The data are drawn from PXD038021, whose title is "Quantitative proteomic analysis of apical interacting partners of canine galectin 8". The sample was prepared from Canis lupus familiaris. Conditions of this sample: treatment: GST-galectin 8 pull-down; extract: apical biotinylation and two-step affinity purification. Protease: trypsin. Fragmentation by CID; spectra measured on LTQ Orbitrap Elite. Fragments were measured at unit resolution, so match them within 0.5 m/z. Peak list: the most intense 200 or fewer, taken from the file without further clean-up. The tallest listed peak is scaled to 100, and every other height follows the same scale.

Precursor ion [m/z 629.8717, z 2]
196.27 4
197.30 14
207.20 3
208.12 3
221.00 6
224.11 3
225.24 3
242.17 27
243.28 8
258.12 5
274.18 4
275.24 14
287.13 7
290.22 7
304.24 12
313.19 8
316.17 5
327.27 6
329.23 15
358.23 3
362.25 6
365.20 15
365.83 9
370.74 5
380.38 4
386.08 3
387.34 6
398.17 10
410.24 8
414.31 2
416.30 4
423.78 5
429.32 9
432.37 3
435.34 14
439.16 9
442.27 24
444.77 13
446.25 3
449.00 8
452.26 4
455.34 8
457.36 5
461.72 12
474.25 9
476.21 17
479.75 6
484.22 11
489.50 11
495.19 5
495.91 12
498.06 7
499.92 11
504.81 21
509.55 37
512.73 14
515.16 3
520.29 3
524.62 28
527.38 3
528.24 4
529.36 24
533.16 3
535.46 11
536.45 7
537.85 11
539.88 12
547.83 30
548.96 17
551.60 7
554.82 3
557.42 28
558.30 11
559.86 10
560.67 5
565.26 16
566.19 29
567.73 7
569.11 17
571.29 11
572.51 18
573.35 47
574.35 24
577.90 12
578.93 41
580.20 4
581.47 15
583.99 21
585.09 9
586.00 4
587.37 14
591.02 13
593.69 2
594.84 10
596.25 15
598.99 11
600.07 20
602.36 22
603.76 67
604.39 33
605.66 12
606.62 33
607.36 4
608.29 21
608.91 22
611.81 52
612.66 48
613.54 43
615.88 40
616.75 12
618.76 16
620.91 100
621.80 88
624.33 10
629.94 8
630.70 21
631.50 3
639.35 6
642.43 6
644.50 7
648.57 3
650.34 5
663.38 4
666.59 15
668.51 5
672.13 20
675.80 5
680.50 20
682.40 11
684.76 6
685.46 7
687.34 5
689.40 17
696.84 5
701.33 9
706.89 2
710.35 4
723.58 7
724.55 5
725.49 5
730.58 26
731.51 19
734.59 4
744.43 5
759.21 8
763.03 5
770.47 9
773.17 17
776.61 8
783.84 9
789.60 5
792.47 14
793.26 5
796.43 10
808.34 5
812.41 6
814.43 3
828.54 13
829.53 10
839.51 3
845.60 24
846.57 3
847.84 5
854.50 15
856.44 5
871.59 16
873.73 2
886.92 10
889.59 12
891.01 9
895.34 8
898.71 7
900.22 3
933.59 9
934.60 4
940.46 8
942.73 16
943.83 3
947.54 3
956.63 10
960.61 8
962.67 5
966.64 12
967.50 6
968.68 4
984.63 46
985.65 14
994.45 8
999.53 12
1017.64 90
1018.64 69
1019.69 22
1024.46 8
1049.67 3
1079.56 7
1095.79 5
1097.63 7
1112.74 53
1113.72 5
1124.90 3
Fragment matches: 275.24: y2+, 489.50: y4+, 730.58: y6+, 845.60: y7+, 960.61: y8+, 1017.64: y9+, 509.55: y9++, 573.35: y10++, 242.17: b2+, 414.31: b4+, 529.36: b5+, 642.43: b6+, 770.47: b7+, 871.59: b8+, 984.63: b9+, 1112.74: b10+, 828.54: y7-NH3+, 854.50: b8-NH3+, 966.64: b9-H2O+, 620.91: prec-H2O++, 846.57: y7+ 13C, 985.65: b9+ 13C, 1018.64: y9+ 13C, 1113.72: b10+ 13C
Leading candidate: LKGDDLQTIKK
Probability correct: 0.99
Formula: C55H99N15O18
Calculated mass: 1257.7293 Da
Precursor error: -0.3 ppm
Backbone bonds with an ion: 10 of 10
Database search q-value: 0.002
Neutral mass: 1257.729 Da
Order not shown by the fragments: none